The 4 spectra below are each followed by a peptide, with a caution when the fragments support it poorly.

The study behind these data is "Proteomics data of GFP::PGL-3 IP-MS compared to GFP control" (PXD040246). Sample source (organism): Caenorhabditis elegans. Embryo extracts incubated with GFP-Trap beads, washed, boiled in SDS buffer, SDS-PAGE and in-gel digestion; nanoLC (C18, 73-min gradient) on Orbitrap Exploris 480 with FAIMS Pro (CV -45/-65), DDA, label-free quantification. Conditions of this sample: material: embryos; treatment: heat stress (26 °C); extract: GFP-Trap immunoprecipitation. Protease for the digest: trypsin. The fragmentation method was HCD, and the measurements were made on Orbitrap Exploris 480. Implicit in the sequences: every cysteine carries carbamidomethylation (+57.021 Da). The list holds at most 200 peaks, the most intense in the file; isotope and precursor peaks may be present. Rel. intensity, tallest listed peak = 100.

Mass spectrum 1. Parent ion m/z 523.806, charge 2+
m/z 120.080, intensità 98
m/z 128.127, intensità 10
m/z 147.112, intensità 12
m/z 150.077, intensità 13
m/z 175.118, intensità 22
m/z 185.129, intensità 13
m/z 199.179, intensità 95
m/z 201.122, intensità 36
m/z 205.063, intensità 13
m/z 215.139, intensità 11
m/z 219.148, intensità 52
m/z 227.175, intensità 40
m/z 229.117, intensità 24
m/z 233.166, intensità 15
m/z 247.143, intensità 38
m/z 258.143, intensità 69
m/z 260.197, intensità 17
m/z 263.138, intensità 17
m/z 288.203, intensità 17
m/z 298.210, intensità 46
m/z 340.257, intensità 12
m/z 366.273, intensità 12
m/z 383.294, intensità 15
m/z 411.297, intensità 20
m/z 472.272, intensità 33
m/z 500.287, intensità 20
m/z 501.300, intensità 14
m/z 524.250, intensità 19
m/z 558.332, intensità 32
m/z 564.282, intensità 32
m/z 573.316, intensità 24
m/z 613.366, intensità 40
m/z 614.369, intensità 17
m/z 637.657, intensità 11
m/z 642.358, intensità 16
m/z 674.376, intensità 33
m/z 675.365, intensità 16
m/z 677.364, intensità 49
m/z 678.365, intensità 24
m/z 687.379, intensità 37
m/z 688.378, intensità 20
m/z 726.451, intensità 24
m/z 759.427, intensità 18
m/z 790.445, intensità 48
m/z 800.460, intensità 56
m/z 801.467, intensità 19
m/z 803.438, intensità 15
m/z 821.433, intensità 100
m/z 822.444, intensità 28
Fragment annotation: none made
Call: unidentified

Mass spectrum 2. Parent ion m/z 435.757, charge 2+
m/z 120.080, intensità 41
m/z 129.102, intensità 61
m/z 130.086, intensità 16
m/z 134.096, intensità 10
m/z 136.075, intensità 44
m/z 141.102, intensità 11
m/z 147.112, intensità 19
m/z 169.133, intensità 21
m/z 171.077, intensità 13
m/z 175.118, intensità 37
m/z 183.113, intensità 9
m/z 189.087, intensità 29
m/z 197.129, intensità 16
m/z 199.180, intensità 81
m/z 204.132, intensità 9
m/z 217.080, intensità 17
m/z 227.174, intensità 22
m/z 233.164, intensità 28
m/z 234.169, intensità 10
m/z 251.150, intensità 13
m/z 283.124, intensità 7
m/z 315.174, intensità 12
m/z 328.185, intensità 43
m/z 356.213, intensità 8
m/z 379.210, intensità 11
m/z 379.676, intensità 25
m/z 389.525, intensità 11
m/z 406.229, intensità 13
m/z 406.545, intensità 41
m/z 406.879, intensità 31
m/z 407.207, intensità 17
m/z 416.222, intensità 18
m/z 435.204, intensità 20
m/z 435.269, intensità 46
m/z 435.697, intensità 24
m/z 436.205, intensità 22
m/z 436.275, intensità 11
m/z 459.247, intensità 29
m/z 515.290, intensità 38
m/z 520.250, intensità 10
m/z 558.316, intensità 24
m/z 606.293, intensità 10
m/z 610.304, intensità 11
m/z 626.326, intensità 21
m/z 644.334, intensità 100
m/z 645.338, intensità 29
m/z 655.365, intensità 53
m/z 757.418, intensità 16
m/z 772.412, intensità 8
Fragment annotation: 175.118 y1, 199.180 a2, 227.174 b2, 356.213 b3, 379.210 y6^2, 515.290 y4, 626.326 y5-H2O, 644.334 y5, 645.338 y5 iso1, 757.418 y6
Call: IIEKDPR
Match probability: 45%

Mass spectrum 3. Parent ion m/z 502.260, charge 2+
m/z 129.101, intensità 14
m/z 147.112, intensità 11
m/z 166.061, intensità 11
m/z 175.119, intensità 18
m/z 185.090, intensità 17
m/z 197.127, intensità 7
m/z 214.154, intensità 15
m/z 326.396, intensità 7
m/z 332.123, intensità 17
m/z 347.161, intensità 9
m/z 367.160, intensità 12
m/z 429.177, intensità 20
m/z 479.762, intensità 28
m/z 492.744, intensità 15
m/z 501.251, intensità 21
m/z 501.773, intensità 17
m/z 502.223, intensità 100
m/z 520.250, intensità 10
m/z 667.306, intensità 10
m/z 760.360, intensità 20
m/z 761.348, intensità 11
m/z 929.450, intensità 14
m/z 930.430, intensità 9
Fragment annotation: none made
Call: unassigned

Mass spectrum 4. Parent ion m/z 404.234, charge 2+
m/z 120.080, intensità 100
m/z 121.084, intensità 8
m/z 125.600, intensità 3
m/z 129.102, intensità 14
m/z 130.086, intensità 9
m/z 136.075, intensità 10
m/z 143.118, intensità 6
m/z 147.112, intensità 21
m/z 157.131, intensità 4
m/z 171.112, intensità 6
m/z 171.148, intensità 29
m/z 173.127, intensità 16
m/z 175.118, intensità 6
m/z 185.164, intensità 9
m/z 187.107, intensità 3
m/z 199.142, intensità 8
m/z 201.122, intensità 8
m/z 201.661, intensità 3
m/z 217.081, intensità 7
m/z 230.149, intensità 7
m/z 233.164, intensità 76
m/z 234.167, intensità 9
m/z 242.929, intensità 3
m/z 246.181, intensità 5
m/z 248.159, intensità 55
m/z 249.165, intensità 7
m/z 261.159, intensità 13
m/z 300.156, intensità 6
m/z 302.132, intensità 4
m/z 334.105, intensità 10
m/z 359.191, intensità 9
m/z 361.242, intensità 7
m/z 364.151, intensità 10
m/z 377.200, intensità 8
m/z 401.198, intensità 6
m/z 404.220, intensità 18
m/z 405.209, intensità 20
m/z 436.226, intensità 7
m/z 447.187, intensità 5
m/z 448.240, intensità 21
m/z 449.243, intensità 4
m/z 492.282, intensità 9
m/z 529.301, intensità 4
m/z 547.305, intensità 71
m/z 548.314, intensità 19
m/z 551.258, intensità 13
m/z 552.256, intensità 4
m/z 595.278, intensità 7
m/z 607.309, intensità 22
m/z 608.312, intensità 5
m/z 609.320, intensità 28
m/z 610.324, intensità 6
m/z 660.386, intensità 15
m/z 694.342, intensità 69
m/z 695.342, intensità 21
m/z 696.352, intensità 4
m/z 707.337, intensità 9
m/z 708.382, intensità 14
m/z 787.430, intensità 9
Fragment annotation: 120.080 imm F, 121.084 imm F iso1, 129.102 y1-H2O, 130.086 y1-NH3, 143.118 int. VA-CO, 147.112 y1, 171.112 int. VA, 230.149 y2-H2O, 233.164 a2, 234.167 a2 iso1, 248.159 y2, 249.165 y2 iso1, 261.159 b2, 300.156 int. VAE, 302.132 int. AET, 359.191 y3-H2O, 377.200 y3, 401.198 int. VAET, 448.240 y4, 449.243 y4 iso1, 529.301 y5-H2O, 547.305 y5, 660.386 y6
Call: FIVAETK
Match probability: 98%
Mods: none; Monoisotopic mass: 806.4538 Da; Protein's organism: Caenorhabditis elegans